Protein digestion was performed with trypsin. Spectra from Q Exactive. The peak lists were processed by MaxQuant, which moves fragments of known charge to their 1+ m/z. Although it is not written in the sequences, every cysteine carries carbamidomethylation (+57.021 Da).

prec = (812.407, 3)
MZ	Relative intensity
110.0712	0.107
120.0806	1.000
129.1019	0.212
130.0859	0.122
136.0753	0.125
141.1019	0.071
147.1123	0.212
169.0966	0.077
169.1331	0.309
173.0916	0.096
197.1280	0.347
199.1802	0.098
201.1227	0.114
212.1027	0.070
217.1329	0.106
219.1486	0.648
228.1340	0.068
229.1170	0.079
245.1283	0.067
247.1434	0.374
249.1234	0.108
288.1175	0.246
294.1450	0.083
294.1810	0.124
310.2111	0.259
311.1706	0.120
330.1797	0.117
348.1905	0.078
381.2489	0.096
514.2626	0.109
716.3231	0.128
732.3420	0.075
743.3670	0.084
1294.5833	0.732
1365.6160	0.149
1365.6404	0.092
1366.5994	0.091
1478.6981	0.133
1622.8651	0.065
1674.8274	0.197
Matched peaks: y1 +K at 147.1123 | y2 +F at 294.1810 | y4 +GY at 514.2626 | y6 +SD at 716.3231 | y11 at 1294.5833 | y12 +A at 1365.6160 | y13 +L at 1478.6981 | y15 +PV at 1674.8274 | b2 +VF at 247.1434 | b3 +T at 348.1905 | y1-H2O at 129.1019 | y1-NH3 at 130.0859 | y4-NH3(2+) at 249.1234 | b3-H2O at 330.1797 | b7-H2O at 743.3670 | a2 at 219.1486 | int AP-CO at 141.1019 | int AP at 169.0966 | int PV-CO at 169.1331 | int TA at 173.0916 | int PV at 197.1280 | int IS at 201.1227 | int NP at 212.1027 | int LN at 228.1340 | int DL at 229.1170 | int TAD at 288.1175 | int PVL at 310.2111 | int NPV at 311.1706 | int PVLA at 381.2489 | immonium H at 110.0712 | immonium F at 120.0806 | immonium Y at 136.0753
Top candidate: VFTADLNPVLAPACHISDGYFK
Probability correct: 0.90
Competing matches: none
PTMs: only the fixed ones | Formula: C112H167N27O32S | Bonds covered: 10 of 21 | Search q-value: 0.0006 | Precursor neutral mass: 2434.199 Da